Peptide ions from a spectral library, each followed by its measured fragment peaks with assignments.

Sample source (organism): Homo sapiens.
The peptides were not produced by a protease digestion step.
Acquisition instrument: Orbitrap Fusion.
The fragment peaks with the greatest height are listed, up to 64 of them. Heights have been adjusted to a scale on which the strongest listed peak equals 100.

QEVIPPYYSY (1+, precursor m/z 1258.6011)
	173.4372|1%
	173.4466|2%
	195.1132|2% internal-PP
	233.1286|5% internal-PY-CO
	240.0979|2%
	251.1032|3% y_2-H2O
	258.1085|6% b_2
	261.1233|8% internal-PY
	269.1136|2% y_2
	299.1389|3%
	330.1805|1%
	339.1665|5%
	340.1509|2%
	355.1605|2%
	357.1767|9% b_3
	358.1759|11% internal-PPY
	414.1664|1% y_3-H2O
	424.1871|7% internal-PYY
	432.1763|2% y_3
	454.2298|2%
	493.2084|1%
	493.2444|10%
	511.2198|4% internal-PYYS
	521.2399|11% internal-PPYY
	580.2778|2%
	590.2612|2%
	608.2725|7% internal-PPYYS
	615.2766|1%
	626.2825|7%
	692.2924|10% y_5
	771.3339|3% y_6-H2O
	789.3458|100% y_6
	877.4141|1%
Estimated probability: 98%

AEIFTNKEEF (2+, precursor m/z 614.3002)
	102.0549|16% imm. E
	120.0808|47% imm. F
	129.1025|27%
	155.0818|13%
	166.0867|35% y_1
	173.0923|63% a_2
	173.4426|6%
	199.1085|5%
	201.0873|100% b_2
	215.1394|6%
	216.0979|7% internal-TN
	226.1192|18%
	231.1131|9% internal-FT-H2O
	233.1654|18% internal-IF-CO
	240.1345|6%
	241.0822|5%
	243.1456|18% internal-NK
	249.1241|8% internal-FT
	261.1597|7% internal-IF
	277.1185|16% y_2-H2O
	314.1715|20% b_3
	327.1670|12%
	344.1940|12% internal-TNK
	345.1567|5% internal-FTN-H2O
	348.1569|5%
	354.1777|7% internal-NKE-H2O
	363.1678|5% internal-FTN
	364.1871|11%
	372.1891|9% internal-NKE
	387.1880|6% internal-KEE
	455.2255|12%
	456.2077|5%
	473.2350|25% internal-TNKE
	491.2611|12% internal-FTNK
	492.2836|6%
	501.2320|7% internal-NKEE
	515.2222|13%
	552.2675|24% y_4
	585.2592|8%
	587.3268|5%
	602.2886|31%
	603.2793|12%
	620.3054|32%
	645.3683|5%
	666.3102|19% y_5
	715.3774|9%
	716.3630|5%
	731.3391|7%
	732.3212|7%
	733.3904|13%
	749.3475|38% y_6-H2O
	750.3363|7% y_6-NH3
	758.4565|6%
	767.3597|38% y_6
	813.3068|5%
	862.4306|10%
	871.5371|5%
	896.4164|16% y_7-H2O
	897.3972|6% y_7-NH3
	914.4261|36% y_7
	915.4537|8% b_8-H2O
	933.4680|12% b_8
	1027.5090|9% y_8
	1062.5133|5% b_9
Estimated probability: 99%

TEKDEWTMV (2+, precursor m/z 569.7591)
	102.0548|7% imm. E
	104.0528|100% imm. M
	118.0864|26% y_1
	120.0804|6%
	129.1022|35%
	130.0651|73%
	136.0757|25%
	157.0974|11%
	159.0762|6%
	159.0918|34% imm. W
	167.1179|6%
	173.4426|12%
	185.0921|6%
	201.1236|9%
	203.0817|7%
	203.1029|28% a_2
	205.1006|17% internal-TM-CO
	217.0822|6% internal-DE-CO
	221.0922|6%
	231.0980|20% b_2
	233.0956|10% internal-TM
	240.1342|8%
	244.1293|10% internal-KD
	245.0772|6% internal-DE
	249.1270|44% y_2
	270.1233|5%
	312.1200|7%
	345.1764|5%
	355.1606|9% internal-EKD-H2O
	359.1931|6% b_3
	373.1719|11% internal-EKD
	381.1775|7%
	431.1571|10% internal-DEW
	442.2307|7%
	445.6996|8% b_7++
	456.2100|18% b_4-H2O
	474.2202|36% b_4
	513.2303|14%
	514.1938|8%
	532.2029|11% internal-DEWT
	557.2589|6%
	559.2521|14% internal-KDEW
	575.2688|12% a_5
	585.2513|7% b_5-H2O
	603.2627|28% b_5
	632.3055|8%
	642.2870|27%
	660.2988|35%
	686.3028|12%
	704.3093|5%
	715.3337|7%
	725.3136|12%
	743.3246|38%
	761.3413|28%
	771.3351|14% b_6-H2O
	789.3419|30% b_6
	791.3374|5%
	844.3867|5%
	854.3685|11%
	872.3799|53% b_7-H2O
	874.3658|7%
	890.3929|46% b_7
	908.4253|10% y_7
	1021.4315|8% b_8
Estimated probability: 99%